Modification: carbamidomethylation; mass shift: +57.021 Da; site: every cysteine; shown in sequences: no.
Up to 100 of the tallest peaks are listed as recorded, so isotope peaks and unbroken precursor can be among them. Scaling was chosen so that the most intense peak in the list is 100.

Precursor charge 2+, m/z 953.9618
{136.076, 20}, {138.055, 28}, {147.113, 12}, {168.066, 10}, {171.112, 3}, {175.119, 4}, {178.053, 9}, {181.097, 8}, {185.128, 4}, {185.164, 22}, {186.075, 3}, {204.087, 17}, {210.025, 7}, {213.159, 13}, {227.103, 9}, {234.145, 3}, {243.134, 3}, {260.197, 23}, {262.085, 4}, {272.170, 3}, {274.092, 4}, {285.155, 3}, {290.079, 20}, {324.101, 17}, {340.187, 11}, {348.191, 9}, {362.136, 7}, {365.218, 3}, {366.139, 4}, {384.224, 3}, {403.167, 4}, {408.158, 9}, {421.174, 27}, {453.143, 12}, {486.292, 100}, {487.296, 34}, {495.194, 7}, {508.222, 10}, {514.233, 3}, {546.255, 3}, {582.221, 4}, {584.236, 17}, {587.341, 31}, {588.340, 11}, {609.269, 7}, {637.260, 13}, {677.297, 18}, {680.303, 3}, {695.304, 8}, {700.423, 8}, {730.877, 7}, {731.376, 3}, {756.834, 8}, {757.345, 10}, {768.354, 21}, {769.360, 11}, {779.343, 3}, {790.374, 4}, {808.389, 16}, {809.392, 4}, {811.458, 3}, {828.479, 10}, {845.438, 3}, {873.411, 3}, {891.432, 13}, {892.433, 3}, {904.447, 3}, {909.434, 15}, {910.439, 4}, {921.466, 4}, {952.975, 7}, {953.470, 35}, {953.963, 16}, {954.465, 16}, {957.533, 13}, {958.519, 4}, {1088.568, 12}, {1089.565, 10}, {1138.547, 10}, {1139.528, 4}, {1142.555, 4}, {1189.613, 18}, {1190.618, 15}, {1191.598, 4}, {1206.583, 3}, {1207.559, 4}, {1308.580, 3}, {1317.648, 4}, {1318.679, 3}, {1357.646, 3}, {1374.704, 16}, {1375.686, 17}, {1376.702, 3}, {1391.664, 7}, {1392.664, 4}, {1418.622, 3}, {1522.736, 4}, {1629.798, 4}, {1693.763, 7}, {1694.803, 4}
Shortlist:
- VIGNM(ox)GQ(deam)TMEQLTPELK via the M+1 peak, very likely, 90%
Modifications: oxidation on M5 and deamidation on Q7; Elemental formula: C80H136N20O29S2; Calculated mass: 1904.9224 Da; Cleavages seen: 12 of 16; Protein: Apolipoprotein B-100 (APOB, P04114); Protein positions: 491-507; Species: Homo sapiens; Precursor neutral mass: 1905.909 Da (M+1 peak)
Explained peaks:
| m/z | ion |
|---|---|
| 147.113 | y_1 |
| 260.197 | y_2 |
| 486.292 | y_4 |
| 587.341 | y_5 |
| 700.423 | y_6 |
| 828.479 | y_7 |
| 957.533 | y_8 |
| 1088.568 | y_9 |
| 1189.613 | y_10 |
| 1375.686 | y_12 |
| 1693.763 | y_15 |
| 213.159 | b_2 |
| 384.224 | b_4 |
| 811.458 | y_7-NH3 |
| 514.233 | b_5-NH3 |
| 185.164 | a_2 |
| 921.466 | precursor-CH4SO^2 |
| 953.470 | precursor^2 |
| 285.155 | int IGN |
| 340.187 | int PEL |
| 362.136 | int Q(deam)TM |
| 487.296 | y_4+i |
| 588.340 | y_5+i |
| 1089.565 | y_9+i |
| 1190.618 | y_10+i |

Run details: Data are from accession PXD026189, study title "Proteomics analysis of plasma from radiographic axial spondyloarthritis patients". Taxonomy: Homo sapiens. Sample details: material: depleted plasma; treatment: adalimumab; clinical group: axial spondyloarthritis, non-responder. Protein digestion was performed with trypsin. Source instrument: Q Exactive HF.